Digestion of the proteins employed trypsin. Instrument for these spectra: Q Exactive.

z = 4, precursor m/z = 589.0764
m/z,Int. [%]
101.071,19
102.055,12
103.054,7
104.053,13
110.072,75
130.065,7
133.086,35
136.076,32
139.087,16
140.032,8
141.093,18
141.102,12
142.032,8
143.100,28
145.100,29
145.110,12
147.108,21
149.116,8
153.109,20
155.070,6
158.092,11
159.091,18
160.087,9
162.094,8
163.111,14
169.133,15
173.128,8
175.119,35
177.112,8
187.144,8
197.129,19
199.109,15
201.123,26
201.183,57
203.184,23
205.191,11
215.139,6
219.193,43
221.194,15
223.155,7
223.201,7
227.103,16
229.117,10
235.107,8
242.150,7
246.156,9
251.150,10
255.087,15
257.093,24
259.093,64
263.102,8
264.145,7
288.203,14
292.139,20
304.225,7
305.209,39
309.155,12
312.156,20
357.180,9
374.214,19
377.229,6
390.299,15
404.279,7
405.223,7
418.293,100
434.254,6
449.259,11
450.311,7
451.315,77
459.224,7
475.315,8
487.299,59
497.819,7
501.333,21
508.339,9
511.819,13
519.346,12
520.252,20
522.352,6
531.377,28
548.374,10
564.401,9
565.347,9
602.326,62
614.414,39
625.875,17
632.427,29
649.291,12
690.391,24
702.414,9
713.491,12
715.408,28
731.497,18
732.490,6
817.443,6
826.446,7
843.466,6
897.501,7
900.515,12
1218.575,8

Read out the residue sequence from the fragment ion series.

The uncharged mass of the precursor at m/z 589.0764 (4+) is 2352.276 Da.

y fragments, read from the C-terminus, starting with one water and one proton (19.018):
y1 175.119: +156.101 = R
y2 246.156: +71.037 = A
y3 374.214: +128.058 = Q
y4 487.299: +113.085 = L/I
y5 602.326: +115.027 = D
y6 715.408: +113.082 = L/I
y7 843.466: +128.058 = Q
y 1218.575: +375.109 = an unresolved gap
MH+ - last y ion: 1134.71 = an unresolved gap

We read the b series from the N-terminus, starting from a proton (1.007):
b1 418.293: +417.286 = L/I with the terminal +304.21
b2 531.377: +113.084 = L/I
b3 632.427: +101.050 = T
b4 731.497: +99.070 = V

b 731.497 plus y 1218.575 differs from the neutral mass plus two protons by 404.22 = an unresolved gap

Reading, N- to C-terminus: [iTRAQ8plex]-LLTV[gap 404.22][gap 375.109]QLDLQAR (unresolved stretches are given as masses). L = Leu or Ile.

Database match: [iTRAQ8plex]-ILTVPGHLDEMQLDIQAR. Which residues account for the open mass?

PGHL weighs 404.217, for the gap of 404.22.
DEM weighs 375.110, for the gap of 375.109.
Total: 2352.278 Da calculated, 2352.276 Da from the precursor.

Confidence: 0.99
Explained peaks:
101.071  Q immonium
102.055  E immonium
104.053  M immonium
110.072  H immonium
158.092  y1-NH3
175.119  y1
246.156  y2
292.139  PGH internal
374.214  y3
390.299  a1
405.223  PGHL internal
418.293  b1
487.299  y4
511.819  b7²⁺
520.252  PGHLD internal
531.377  b2
602.326  y5
614.414  b3-H2O
625.875  b9²⁺
632.427  b3
649.291  PGHLDE internal
690.391  b10²⁺
713.491  b4-H2O
715.408  y6
731.497  b4
826.446  y7-NH3
843.466  y7
1218.575  y10